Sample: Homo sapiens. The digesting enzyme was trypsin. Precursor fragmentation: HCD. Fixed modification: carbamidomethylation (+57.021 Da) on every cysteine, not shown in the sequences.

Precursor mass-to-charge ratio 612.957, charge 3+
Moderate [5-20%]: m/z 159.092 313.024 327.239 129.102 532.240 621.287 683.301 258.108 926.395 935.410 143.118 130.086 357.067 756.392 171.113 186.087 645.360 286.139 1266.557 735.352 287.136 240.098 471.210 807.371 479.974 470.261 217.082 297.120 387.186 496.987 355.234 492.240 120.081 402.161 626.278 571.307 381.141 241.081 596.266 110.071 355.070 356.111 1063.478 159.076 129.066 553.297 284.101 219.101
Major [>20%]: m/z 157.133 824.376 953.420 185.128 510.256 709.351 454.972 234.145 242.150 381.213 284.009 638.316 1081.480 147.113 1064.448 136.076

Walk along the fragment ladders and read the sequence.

The precursor at m/z 612.957, charge 3+, has a neutral mass of 1835.849 Da.

For the y series, read from the C-terminus and start from water plus a proton (19.018):
y1 147.113: +128.095 = K
y2 234.145: +87.032 = S
y3 381.213: +147.068 = F
y4 510.256: +129.043 = E
y5 638.316: +128.060 = Q
y6 709.351: +71.035 = A
y7 824.376: +115.025 = D
y8 953.420: +129.044 = possibly E
y9 1081.480: +128.060 = Q
y11 1266.557: +185.077 = a gap consistent with A + N, or G + Q
Subtracting the last y ion from MH+: 570.30 = residues not identified by this step

Start at 1.007 (a proton) and follow the b series from the N-terminus:
b2 185.128: +184.121 = a gap consistent with A + L/I
b3 242.150: +57.022 = G
b4 355.234: +113.084 = L/I
b5 470.261: +115.027 = D
b6 571.307: +101.046 = T
b8 756.392: +185.085 = a gap consistent with A + N, or G + Q

Reading, N- to C-terminus: [gap 184.121]GLDT[gap 185.085]Q[gap 129.044]DAQEFSK (unresolved stretches are given as masses). L stands for leucine or isoleucine, which have the same mass.

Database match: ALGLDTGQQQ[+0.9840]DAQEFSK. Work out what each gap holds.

- AL: calculated 184.121, observed 184.121
- GQ: calculated 185.080, observed 185.085
- Q[+0.9840]: calculated 129.043, observed 129.044
The peptide's calculated mass is 1835.854 Da.

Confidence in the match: 98%
Fragment ions:
120.081	imm(F)
129.102	y1-H2O
130.086	y1-NH3
143.118	internal LG-CO
147.113	y1
157.133	a2
159.076	internal TG
171.113	internal LG
185.128	b2
186.087	internal GQ
217.082	internal DT
234.145	y2
242.150	b3
258.108	internal QQ[+0.9840]
286.139	internal GLD
287.136	internal TGQ
327.239	a4
355.234	b4
381.213	y3
387.186	internal GLDT
402.161	internal DTGQ
470.261	b5
492.240	y4-H2O
510.256	y4
532.240	y9-H2O++
553.297	b6-H2O
571.307	b6
596.266	y10-H2O++
621.287	y5-NH3
638.316	y5
709.351	y6
756.392	b8
824.376	y7
935.410	y8-H2O
953.420	y8
1063.478	y9-H2O
1064.448	y9-NH3
1081.480	y9
1266.557	y11